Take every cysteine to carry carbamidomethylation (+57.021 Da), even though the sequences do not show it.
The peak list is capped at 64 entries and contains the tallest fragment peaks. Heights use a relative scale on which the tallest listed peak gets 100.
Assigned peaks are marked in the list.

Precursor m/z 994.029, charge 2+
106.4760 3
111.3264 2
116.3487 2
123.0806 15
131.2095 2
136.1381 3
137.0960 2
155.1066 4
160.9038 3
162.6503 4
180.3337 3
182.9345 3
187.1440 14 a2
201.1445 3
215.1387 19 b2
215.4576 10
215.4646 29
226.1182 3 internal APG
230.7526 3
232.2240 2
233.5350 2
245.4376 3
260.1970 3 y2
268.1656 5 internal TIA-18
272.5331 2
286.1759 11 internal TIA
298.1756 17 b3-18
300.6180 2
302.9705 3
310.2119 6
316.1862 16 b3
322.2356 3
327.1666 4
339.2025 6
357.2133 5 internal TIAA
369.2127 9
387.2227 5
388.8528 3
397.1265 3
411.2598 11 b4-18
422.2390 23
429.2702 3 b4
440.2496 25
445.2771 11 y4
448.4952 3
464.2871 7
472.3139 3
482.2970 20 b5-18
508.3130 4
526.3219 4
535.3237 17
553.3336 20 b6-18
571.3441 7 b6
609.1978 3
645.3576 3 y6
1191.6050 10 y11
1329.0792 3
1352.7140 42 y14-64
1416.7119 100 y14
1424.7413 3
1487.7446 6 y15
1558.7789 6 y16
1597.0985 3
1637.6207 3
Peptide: TLTIAAPGAASM[+15.9949]QLAENALK (good)
Mods: oxidation on M12
From protein: Orange carotenoid-binding protein (slr1963, P74102)
Protein positions: 50-69
Precursor neutral mass: 1986.043 Da
Stretches of unproven order: T1-L2, P7-A9, A10-L14, A15-E16, N17-A18, L19-K20

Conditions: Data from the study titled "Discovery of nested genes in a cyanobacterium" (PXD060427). The sample derives from Synechocystis sp. PCC 6803. Sample conditions: strain: PCC 6803 wild type; material: cells; genotype: wild type carrying rhamnose-inducible FLAG-tagged protein plasmid; medium: CD medium, high-density cultivation; time: 24 h after rhamnose induction; extract: anti-FLAG co-immunoprecipitation eluate. The digesting enzyme was trypsin. Run on Q Exactive HF. These are deconvoluted peaks, so an ion of higher charge, the precursor included, can appear at its 1+ m/z.